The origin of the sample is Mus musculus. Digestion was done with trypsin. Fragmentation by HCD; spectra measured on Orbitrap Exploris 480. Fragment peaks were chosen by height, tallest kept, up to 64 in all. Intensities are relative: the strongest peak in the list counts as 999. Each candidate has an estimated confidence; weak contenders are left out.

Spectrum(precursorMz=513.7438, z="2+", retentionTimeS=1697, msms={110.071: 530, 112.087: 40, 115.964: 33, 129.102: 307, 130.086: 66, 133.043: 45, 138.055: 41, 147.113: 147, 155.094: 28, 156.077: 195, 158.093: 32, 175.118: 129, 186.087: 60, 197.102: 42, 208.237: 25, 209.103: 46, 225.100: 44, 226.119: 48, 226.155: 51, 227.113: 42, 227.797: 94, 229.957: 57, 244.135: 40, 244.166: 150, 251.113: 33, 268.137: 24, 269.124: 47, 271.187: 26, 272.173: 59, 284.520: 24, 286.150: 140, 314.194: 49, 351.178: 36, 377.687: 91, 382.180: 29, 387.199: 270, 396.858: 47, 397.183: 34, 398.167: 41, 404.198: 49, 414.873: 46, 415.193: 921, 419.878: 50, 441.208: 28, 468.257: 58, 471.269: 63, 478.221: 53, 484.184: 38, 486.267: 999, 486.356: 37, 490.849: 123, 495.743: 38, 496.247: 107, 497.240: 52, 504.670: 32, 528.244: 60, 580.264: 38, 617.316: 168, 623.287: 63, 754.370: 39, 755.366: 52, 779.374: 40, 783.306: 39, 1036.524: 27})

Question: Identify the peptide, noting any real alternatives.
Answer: ANSHGGVC(+57.02)PK [0.99]

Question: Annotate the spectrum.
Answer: 147.11 y1, 244.17 y2, 404.20 y3, 617.32 y6, 754.37 y7, 377.69 y7(2+), 478.22 y9(2+), 186.09 b2, 623.29 b7, 783.31 b8, 129.10 y1-18, 130.09 y1-17, 226.16 y2-18, 225.10 b5-18(2+), 158.09 a2, 351.18 internal HGGV, 110.07 imm. H, 133.04 imm. C(cam)

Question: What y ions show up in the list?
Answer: y1, y2, y3, y6, y7 and y9.

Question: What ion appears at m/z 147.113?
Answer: The ion y1 accounts for m/z 147.113: the last residue (K), charge 1+.

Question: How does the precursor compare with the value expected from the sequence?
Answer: Theory gives m/z 513.7429; the error is then +1.7 ppm.